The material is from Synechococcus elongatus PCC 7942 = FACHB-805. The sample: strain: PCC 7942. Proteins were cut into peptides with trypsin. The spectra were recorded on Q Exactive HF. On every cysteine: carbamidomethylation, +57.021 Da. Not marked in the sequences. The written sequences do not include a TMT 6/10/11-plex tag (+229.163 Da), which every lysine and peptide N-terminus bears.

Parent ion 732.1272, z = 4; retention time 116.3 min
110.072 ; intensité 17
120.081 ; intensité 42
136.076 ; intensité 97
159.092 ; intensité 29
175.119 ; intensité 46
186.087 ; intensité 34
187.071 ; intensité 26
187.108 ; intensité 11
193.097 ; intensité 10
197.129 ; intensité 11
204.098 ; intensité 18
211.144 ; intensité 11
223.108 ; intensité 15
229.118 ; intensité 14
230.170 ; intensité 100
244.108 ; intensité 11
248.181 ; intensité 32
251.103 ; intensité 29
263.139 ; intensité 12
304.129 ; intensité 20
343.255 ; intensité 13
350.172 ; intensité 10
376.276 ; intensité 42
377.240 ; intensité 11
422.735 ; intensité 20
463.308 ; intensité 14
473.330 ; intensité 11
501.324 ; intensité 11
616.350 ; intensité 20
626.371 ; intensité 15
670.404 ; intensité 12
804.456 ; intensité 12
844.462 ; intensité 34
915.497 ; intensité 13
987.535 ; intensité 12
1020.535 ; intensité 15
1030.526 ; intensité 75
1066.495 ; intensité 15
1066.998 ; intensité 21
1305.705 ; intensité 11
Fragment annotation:
204.098 → y2
804.456 → y5
1020.535 → y7
343.255 → b1
501.324 → b3
616.350 → b4
844.462 → b6
915.497 → b7
1030.526 → b8
186.087 → y2-H2O
187.071 → y2-NH3
473.330 → a3
350.172 → SYV internal
136.076 → Imm-Y
159.092 → Imm-W
230.170 → tag ion
Interpretation: LSADDIADVASYVLDQSEKGWQG
Chance of being right: 90%
Modifications: only the fixed ones
Molecular formula: C123[13C]8H203N29[15N]2O44
Calculated mass: 2924.4809 Da
Precursor error: -0.4 ppm
Bonds covered: 9 of 22
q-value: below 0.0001
Source protein: Cytochrome c6 (petJ, P25935)
Measured neutral mass: 2924.480 Da